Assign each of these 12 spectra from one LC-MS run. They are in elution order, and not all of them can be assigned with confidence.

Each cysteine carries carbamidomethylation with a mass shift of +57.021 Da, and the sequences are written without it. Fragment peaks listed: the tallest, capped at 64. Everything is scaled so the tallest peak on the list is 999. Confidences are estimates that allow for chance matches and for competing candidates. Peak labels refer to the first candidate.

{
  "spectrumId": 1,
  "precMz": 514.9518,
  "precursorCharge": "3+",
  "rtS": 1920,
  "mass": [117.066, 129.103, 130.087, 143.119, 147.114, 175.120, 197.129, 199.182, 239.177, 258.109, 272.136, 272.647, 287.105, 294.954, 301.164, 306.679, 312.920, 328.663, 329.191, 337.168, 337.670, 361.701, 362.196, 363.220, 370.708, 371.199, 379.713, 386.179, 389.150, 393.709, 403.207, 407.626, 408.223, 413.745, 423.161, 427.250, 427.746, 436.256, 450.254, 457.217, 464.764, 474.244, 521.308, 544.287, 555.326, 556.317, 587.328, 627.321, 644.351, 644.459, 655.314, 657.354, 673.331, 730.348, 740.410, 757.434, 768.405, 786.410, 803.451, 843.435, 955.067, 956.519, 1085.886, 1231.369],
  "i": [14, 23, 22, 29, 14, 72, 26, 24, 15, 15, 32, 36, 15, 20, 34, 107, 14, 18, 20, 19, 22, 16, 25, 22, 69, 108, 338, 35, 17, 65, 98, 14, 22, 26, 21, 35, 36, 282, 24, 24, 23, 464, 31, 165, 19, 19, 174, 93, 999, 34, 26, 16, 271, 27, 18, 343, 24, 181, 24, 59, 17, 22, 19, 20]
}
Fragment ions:
y1+	175.12
y3+	403.21
y4+	474.24
y5+	587.33
y6+	644.35
y7+	757.43
b3+	301.16
b5+	544.29
b5++	272.65
b6+	673.33
b6++	337.17
b7+	786.41
b7++	393.71
b8++	450.25
b9+	956.52
y2-NH3+	272.14
y3-NH3+	386.18
y4-NH3+	457.22
y6-NH3+	627.32
y7-NH3+	740.41
y7-NH3++	370.71
y8-NH3++	427.25
b6-H2O+	655.31
b7-H2O+	768.41
a2+	117.07
ID: GSRKDEILGIANNR (firm)

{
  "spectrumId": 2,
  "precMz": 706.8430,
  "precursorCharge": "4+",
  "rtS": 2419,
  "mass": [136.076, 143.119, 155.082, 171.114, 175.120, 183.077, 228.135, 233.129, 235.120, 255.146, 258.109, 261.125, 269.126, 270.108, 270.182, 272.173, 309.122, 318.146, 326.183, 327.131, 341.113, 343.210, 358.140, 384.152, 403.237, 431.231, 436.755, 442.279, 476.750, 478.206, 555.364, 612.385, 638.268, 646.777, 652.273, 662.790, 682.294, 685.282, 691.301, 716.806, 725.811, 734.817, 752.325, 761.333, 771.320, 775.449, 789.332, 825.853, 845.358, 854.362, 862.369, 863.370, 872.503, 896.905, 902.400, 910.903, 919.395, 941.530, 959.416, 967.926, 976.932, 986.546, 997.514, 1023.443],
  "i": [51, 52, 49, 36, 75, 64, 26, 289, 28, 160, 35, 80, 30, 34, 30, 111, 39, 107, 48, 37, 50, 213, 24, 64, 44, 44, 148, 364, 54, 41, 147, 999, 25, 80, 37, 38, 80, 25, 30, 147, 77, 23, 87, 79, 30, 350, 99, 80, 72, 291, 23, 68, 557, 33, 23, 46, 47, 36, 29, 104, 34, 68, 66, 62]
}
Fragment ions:
y1+	175.12
y2+	272.17
y3+	343.21
y4+	442.28
y5+	555.36
y6+	612.39
y7+	775.45
y8+	872.50
y8++	436.76
y9+	986.55
b15++	691.30
b16++	734.82
b19++	863.37
b21++	976.93
y2-NH3+	255.15
y3-NH3+	326.18
b2-H2O+	183.08
b3-H2O+	270.11
b4-H2O+	327.13
b5-H2O+	384.15
b8-H2O+	652.27
b9-H2O+	789.33
b11-H2O+	1023.44
b14-H2O++	646.78
b15-H2O++	682.29
b16-H2O++	725.81
b17-H2O++	761.33
b18-H2O++	825.85
b19-H2O++	854.36
b20-H2O++	910.90
b21-H2O++	967.93
internal GL-CO	143.12
internal GP	155.08
internal GL	171.11
internal LN	228.14
internal PY-CO	233.13
internal HP	235.12
internal AEG	258.11
internal PY	261.13
internal PGN	269.13
internal GLV	270.18
internal PYG	318.15
internal PYGL	431.23
immonium Y	136.08
ID: (ac)-TGSGGPGNHPHGPDASAEGLNPYGLVAPR (good)

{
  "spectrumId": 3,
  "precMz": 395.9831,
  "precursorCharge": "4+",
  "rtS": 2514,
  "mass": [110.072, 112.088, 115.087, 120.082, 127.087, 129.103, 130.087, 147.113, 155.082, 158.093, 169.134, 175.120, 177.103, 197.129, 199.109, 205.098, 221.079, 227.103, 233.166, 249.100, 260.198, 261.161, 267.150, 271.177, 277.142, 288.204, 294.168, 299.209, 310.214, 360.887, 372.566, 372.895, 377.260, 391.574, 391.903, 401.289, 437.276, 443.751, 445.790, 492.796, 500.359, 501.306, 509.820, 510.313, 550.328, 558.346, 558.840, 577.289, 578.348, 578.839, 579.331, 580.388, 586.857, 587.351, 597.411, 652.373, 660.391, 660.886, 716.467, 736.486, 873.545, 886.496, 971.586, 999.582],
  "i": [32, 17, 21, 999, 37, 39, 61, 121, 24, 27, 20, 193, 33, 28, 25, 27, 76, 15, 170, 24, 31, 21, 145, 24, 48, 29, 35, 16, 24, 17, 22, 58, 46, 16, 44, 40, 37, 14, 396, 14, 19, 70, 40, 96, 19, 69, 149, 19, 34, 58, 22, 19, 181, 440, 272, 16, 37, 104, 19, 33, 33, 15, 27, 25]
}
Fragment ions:
y1+	175.12
y2+	288.20
y3+	401.29
y4+	500.36
y5+	597.41
y5++	299.21
y6++	377.26
y7++	445.79
y8++	510.31
y9++	558.84
y9+++	372.90
y10++	587.35
y10+++	391.90
y11++	660.89
b2+	261.16
y1-NH3+	158.09
y2-NH3+	271.18
y5-NH3+	580.39
y6-NH3+	736.49
y7-NH3+	873.55
y7-NH3++	437.28
y9-NH3++	550.33
y10-NH3++	578.84
y11-NH3++	652.37
a2+	233.17
internal GP-CO	127.09
internal GP	155.08
internal PV-CO	169.13
internal FG-CO	177.10
internal PV	197.13
internal PQ(deam)-CO	199.11
internal FG	205.10
internal PQ(deam)	227.10
internal HR	294.17
internal PVI	310.21
immonium H	110.07
immonium R-NH3	112.09
immonium F	120.08
ID: LFFGPQ(deam)HRPVILR (firm)

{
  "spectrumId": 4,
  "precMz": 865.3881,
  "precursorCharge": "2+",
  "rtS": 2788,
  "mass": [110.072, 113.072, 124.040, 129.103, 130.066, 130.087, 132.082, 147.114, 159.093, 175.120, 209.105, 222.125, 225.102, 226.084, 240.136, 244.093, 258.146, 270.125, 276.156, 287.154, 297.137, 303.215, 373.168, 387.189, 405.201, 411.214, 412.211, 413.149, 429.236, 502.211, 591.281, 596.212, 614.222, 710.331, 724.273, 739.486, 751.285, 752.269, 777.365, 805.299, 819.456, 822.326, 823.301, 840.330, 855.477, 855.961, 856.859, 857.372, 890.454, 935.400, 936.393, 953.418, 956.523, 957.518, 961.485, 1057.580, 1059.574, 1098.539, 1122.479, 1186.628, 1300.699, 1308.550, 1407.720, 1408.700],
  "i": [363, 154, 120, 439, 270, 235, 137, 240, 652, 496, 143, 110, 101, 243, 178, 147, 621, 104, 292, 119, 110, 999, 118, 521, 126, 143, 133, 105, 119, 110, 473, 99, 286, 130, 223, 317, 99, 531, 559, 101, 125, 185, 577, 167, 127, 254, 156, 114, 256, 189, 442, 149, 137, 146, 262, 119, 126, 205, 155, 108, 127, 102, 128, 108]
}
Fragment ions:
y1+	147.11
y2+	276.16
y3+	405.20
y4+	591.28
y5+	777.37
y6+	890.45
y7+	961.49
y8+	1098.54
b2+	244.09
b7+	840.33
b8+	953.42
y1-H2O+	129.10
y1-NH3+	130.09
y2-H2O+	258.15
y3-H2O+	387.19
b2-H2O+	226.08
b3-NH3+	413.15
b5-H2O+	614.22
b6-H2O+	751.29
b6-NH3+	752.27
b7-H2O+	822.33
b7-NH3+	823.30
b8-H2O+	935.40
b8-NH3+	936.39
b9-NH3+	1122.48
b10-NH3+	1308.55
internal HA	209.11
internal WW	373.17
internal WWE	502.21
immonium H	110.07
immonium W	159.09
ID: QDWSDHAIWWEQ(deam)K (firm)

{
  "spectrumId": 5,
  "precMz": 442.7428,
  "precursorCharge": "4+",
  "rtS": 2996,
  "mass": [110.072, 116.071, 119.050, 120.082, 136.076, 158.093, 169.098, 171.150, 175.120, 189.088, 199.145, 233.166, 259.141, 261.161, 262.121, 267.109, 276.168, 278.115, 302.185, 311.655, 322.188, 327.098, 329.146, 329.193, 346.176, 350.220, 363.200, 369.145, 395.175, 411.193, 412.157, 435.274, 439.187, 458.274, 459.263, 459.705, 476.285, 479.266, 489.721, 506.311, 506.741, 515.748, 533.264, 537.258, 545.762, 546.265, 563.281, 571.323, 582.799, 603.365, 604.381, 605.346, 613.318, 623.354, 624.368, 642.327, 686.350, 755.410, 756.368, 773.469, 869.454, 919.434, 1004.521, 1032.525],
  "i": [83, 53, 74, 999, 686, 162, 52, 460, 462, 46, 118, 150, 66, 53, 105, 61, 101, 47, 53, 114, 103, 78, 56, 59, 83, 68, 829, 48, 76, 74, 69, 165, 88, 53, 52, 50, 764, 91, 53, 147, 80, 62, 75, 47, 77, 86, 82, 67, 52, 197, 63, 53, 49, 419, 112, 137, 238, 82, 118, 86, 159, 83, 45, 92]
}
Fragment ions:
y1+	175.12
y2+	276.17
y3+	363.20
y4+	476.29
y5+	623.35
b3+	350.22
b4+	479.27
b5+	642.33
b6+	755.41
b8+	869.45
b9+	1032.53
y1-NH3+	158.09
y2-NH3+	259.14
y3-NH3+	346.18
y4-H2O+	458.27
y5-H2O+	605.35
a9+	1004.52
internal ST	189.09
internal IF-CO	233.17
internal IF	261.16
internal HE	267.11
internal GGY	278.12
immonium H	110.07
immonium F	120.08
immonium Y	136.08
ID: IVHEYIGGYIFLSTR (firm)

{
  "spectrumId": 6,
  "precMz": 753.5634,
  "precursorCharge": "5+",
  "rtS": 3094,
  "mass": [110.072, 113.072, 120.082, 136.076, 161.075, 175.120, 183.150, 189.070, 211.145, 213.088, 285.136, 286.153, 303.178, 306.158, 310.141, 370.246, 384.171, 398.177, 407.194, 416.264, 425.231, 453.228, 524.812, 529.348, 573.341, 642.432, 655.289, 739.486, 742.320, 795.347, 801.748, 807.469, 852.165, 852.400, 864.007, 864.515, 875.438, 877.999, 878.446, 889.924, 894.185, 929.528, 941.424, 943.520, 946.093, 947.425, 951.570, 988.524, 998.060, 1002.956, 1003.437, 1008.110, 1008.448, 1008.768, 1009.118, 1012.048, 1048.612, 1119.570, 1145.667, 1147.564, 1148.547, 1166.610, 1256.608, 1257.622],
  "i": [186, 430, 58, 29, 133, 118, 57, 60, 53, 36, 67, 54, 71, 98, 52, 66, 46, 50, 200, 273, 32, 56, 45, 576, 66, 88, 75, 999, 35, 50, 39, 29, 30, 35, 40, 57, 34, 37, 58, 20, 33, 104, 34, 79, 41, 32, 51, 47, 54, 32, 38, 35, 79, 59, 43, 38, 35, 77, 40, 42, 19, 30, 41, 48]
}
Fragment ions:
y1+	175.12
y2+	303.18
y3+	416.26
y4+	529.35
y5+	642.43
y6+	739.49
y6++	370.25
y8+	951.57
y9+	1048.61
y9++	524.81
y10+	1145.67
y10++	573.34
y14++	807.47
y15++	864.01
y16++	929.53
y17++	998.06
b27+++	1009.12
y2-NH3+	286.15
b8-CH4SO+	795.35
internal PL-CO	183.15
internal PL	211.15
internal PD	213.09
internal HF	285.14
internal PAH	306.16
internal PPD	310.14
internal PPPD	407.19
internal PAHF	453.23
internal PAHFSD	655.29
immonium H	110.07
immonium F	120.08
immonium Y	136.08
y15++ 13C	864.52
ID: GM(ox)PAHFSDSAQTEACYHMLSRPQPPPDPLLLQR (fair); GMPAHFSDSAQTEACYHM(ox)LSRPQPPPDPLLLQR (speculative)
The peaks do not settle the modification site.

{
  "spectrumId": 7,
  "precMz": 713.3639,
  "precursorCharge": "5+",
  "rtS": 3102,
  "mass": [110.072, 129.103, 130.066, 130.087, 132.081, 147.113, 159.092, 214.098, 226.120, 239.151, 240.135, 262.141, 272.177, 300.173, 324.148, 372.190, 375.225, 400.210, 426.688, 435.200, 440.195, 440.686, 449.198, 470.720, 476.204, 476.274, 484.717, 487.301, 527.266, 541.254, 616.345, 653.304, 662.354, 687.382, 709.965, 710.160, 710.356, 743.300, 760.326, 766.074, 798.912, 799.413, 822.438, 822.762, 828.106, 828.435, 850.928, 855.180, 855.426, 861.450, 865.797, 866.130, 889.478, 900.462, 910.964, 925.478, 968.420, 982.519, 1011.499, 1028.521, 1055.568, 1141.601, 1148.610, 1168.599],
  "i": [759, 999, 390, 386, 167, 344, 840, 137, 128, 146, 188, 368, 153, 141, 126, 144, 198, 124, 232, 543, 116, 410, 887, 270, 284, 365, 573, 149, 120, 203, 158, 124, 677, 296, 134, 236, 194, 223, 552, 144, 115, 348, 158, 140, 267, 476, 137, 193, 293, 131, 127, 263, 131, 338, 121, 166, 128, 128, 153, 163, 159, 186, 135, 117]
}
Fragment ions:
y1+	147.11
y2+	262.14
y3+	375.23
y4+	476.27
y5+	662.35
y6+	799.41
y6++	400.21
y7+	900.46
y8+	1028.52
y9+	1141.60
y16++	1055.57
y17++	1148.61
y17+++	766.07
y18+++	828.11
y19+++	865.80
y20+++	889.48
b3+	372.19
b6+	760.33
b7++	449.20
b8+	968.42
b8++	484.72
b9++	541.25
y1-H2O+	129.10
y1-NH3+	130.09
y8-NH3+	1011.50
b2-H2O+	239.15
b2-NH3+	240.14
b6-NH3+	743.30
b7-H2O++	440.20
b7-NH3++	440.69
b8-NH3++	476.20
prec-NH3^5	709.97
internal IW-CO	272.18
internal IW	300.17
internal HW	324.15
immonium H	110.07
immonium W	159.09
prec-NH3^5 13C	710.16
prec-NH3^5 13C2	710.36
y18+++ 13C	828.44
y19+++ 13C	866.13
ID: KQDWSDHAIWWEQKRQWLLQTHWTLDK (firm)

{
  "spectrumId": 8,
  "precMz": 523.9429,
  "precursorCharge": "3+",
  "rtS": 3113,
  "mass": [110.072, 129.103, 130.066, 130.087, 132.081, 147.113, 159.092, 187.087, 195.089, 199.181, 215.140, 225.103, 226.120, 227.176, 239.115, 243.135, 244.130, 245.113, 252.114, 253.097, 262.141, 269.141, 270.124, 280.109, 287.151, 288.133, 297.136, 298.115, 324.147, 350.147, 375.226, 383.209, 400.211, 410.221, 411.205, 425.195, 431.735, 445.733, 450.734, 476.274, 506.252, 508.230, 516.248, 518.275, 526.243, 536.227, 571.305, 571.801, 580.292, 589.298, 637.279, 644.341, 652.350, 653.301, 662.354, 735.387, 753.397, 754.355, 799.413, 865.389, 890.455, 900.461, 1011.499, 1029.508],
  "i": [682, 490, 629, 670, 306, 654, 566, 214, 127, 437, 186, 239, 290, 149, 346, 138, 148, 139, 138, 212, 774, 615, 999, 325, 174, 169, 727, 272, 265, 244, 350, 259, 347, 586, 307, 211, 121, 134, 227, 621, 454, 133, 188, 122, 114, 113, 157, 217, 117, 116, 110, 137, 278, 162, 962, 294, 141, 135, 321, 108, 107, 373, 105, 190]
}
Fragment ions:
y1+	147.11
y2+	262.14
y3+	375.23
y4+	476.27
y5+	662.35
y6+	799.41
y6++	400.21
y7+	900.46
y7++	450.73
y8+	1029.51
y9++	571.80
y1-H2O+	129.10
y1-NH3+	130.09
y2-H2O+	244.13
y2-NH3+	245.11
y5-H2O+	644.34
y8-H2O+	1011.50
y8-H2O++	506.25
b2-H2O+	297.14
b3-H2O+	410.22
b3-NH3+	411.21
b5-H2O+	652.35
b6-H2O+	753.40
b7-H2O+	890.46
b7-H2O++	445.73
b9-H2O++	589.30
a2+	287.15
internal LL-CO	199.18
internal TL	215.14
internal LL	227.18
internal TH	239.12
internal LQ(deam)	243.14
internal WT-H2O	270.12
internal WT	288.13
internal HW	324.15
internal THW	425.20
internal WTLD	516.25
internal THWT	526.24
immonium H	110.07
immonium W	159.09
ID: QWLLQ(deam)THWTLDK (firm)

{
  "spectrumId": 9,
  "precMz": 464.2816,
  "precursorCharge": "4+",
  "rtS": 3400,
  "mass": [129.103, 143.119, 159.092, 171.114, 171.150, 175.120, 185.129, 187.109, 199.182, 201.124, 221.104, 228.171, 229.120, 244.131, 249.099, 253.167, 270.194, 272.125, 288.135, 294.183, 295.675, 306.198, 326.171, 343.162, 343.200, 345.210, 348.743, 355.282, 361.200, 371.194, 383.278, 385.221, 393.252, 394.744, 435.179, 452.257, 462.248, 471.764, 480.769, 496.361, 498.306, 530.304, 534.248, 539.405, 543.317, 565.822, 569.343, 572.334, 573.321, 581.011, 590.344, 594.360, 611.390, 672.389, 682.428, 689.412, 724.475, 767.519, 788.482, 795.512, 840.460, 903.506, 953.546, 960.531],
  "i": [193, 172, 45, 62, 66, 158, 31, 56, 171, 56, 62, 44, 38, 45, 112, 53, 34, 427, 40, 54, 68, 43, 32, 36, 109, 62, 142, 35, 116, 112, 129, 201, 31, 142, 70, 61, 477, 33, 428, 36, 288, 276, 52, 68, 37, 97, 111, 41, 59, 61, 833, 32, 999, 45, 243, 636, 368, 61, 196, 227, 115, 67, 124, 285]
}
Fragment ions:
y1+	175.12
y2+	361.20
y3+	462.25
y4+	590.34
y4++	295.68
y5+	689.41
y5++	345.21
y6+	788.48
y6++	394.74
y7+	903.51
y7++	452.26
y8+	960.53
y8++	480.77
y9++	530.30
y10++	565.82
y14+++	543.32
y15+++	581.01
b3+	383.28
b4+	496.36
b5+	611.39
b5++	306.20
b6+	724.48
b7+	795.51
y4-H2O+	572.33
y4-NH3+	573.32
y5-NH3+	672.39
y8-H2O++	471.76
b5-NH3+	594.36
a2+	199.18
a3+	355.28
a7+	767.52
internal AV-CO	143.12
internal AV	171.11
internal LA	185.13
internal ID-CO	201.12
internal VK	228.17
internal ID	229.12
internal IR	270.19
internal VGD	272.13
internal TW	288.14
internal AVGD	343.16
internal VGDV	371.19
internal RID	385.22
internal IRID	498.31
immonium W	159.09
ID: LIRIDLAVGDVVKTWR (firm)

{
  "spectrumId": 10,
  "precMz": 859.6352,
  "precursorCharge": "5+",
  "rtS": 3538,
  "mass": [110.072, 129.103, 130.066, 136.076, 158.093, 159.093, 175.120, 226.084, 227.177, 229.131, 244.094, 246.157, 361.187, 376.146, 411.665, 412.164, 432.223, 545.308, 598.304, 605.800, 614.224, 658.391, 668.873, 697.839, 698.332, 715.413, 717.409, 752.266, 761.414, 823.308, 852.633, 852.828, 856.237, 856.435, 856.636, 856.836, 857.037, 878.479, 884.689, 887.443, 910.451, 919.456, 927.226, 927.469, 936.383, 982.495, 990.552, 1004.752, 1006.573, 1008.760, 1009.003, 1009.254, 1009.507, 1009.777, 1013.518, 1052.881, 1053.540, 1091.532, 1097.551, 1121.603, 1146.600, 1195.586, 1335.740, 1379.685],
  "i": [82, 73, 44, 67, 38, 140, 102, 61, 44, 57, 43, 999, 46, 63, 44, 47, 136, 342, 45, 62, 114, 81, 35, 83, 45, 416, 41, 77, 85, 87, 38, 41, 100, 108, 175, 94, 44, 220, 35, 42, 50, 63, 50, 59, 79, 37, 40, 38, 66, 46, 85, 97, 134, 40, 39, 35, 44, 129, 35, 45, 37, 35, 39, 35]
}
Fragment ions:
y1+	175.12
y2+	246.16
y3+	361.19
y4+	432.22
y5+	545.31
y6+	658.39
y7+	715.41
y8+	878.48
y9+	1006.57
y10+	1121.60
y12+	1335.74
y13++	761.41
b2+	244.09
y1-NH3+	158.09
y2-NH3+	229.13
b2-H2O+	226.08
b3-H2O+	412.16
b5-H2O+	614.22
b6-NH3+	752.27
b6-H2O++	376.15
b7-NH3+	823.31
b7-H2O++	411.67
b8-NH3+	936.38
b18-NH3++	1195.59
prec-NH3^5	856.24
internal LL	227.18
immonium H	110.07
immonium Y	136.08
immonium W	159.09
prec-NH3^5 13C	856.44
prec-NH3^5 13C2	856.64
prec-NH3^5 13C3	856.84
ID: QDWSDHAIWWEQKRQWLLQTHWTLDKYGILADAR (good)

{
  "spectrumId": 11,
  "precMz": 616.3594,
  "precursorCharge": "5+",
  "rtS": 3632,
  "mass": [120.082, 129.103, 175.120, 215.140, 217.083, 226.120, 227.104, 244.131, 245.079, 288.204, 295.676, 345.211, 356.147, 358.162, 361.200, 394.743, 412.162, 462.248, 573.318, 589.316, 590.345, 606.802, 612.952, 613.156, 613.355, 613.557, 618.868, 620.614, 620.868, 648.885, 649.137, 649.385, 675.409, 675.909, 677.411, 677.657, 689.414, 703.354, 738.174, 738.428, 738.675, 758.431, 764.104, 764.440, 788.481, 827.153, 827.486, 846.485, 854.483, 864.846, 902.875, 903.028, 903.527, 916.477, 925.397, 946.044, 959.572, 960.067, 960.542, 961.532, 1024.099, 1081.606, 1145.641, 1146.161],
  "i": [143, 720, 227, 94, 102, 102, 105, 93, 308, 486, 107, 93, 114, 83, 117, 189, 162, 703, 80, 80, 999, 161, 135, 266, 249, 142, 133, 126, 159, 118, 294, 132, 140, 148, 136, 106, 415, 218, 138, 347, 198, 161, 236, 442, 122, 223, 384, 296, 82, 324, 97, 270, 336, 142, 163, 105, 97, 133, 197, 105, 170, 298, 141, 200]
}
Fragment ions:
y1+	175.12
y2+	361.20
y3+	462.25
y4+	590.35
y4++	295.68
y5+	689.41
y5++	345.21
y6+	788.48
y6++	394.74
y8+	960.54
y22+++	827.15
y23+++	864.85
b2+	244.13
b21+++	764.10
y4-NH3+	573.32
y11-H2O++	613.36
y20-H2O++	1146.16
b2-H2O+	226.12
b2-NH3+	227.10
b3-NH3+	356.15
prec-NH3^5	612.95
internal DEI	358.16
prec-NH3^5 13C	613.16
b21+++ 13C	764.44
y22+++ 13C	827.49
ID: KDEILGIANNRLIRIDLAVGDVVKTWR (good)

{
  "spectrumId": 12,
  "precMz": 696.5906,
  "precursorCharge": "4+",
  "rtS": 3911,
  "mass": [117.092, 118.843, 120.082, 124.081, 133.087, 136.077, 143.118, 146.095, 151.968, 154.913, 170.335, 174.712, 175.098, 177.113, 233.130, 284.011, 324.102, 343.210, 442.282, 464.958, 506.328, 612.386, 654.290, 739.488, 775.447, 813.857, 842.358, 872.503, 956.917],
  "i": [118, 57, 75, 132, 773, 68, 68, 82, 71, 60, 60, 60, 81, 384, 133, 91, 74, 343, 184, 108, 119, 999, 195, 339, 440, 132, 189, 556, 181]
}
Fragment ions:
y3+	343.21
y4+	442.28
y6+	612.39
y7+	775.45
y8+	872.50
b18++	813.86
b19++	842.36
immonium Y	136.08
ID: TGSGGPGNHPHGPDASAEGLNPYGLVAPR at M+1 (good)

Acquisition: Sample species: Homo sapiens. The proteins were cleaved with trypsin. Fragmentation | HCD.